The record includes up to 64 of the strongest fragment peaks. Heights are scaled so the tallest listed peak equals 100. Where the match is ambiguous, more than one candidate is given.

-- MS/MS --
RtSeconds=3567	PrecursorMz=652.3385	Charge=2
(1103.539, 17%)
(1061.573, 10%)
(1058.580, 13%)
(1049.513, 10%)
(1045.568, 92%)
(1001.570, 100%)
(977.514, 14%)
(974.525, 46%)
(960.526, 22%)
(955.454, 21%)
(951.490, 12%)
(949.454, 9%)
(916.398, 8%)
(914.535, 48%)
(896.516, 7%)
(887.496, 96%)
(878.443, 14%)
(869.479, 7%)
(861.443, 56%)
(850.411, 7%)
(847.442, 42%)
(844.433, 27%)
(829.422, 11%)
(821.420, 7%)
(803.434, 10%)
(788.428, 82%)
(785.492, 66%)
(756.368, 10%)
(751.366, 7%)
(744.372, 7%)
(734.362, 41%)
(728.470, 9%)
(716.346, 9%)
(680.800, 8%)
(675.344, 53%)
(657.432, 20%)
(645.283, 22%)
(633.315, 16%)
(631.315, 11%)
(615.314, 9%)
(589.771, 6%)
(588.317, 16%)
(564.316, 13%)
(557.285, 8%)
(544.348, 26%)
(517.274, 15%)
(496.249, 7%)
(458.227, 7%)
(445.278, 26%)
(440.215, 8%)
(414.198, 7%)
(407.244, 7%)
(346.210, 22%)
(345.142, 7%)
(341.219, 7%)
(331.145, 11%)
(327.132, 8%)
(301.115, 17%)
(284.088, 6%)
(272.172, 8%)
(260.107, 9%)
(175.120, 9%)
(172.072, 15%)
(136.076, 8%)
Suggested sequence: GNMSEGAIVVGAAK
Match probability: 99%
Chemical formula: C54H94N16O19S | Error: +1.7 ppm | Explained intensity: 27% | Cleavages seen: 9 of 13 | From protein: P-type sodium-transporting ATPase4 (ATP4, B9QMJ0) | Measured neutral mass: 1302.662 Da | Order not fixed by the main ion series: G1-N2, G11-K14
Peaks accounted for: [(346.210, "y4"), (445.278, "y5"), (544.348, "y6"), (657.432, "y7"), (728.470, "y8"), (785.492, "y9"), (914.535, "y10"), (1001.570, "y11"), (172.072, "b2"), (896.516, "y10-H2O"), (615.314, "y13-NH3++"), (341.219, "internal-GAIV"), (345.142, "internal-SEGA")]

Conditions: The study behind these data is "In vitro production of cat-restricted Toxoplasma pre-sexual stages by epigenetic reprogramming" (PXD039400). Species in the dataset: Homo sapiens and Toxoplasma gondii RH. The sample: strain: RH AP2XII-1 mAID / AP2XI-2 mAID; material: infected human foreskin fibroblast cells; genotype: AP2XII-1 and AP2XI-2 conditional double knockdown (auxin-inducible degron); treatment: indole-3-acetic acid (AP2 depletion); time: 48 h; medium: DMEM with 10% fetal bovine serum. Proteolysis: trypsin. The instrument in this experiment was Q Exactive HF.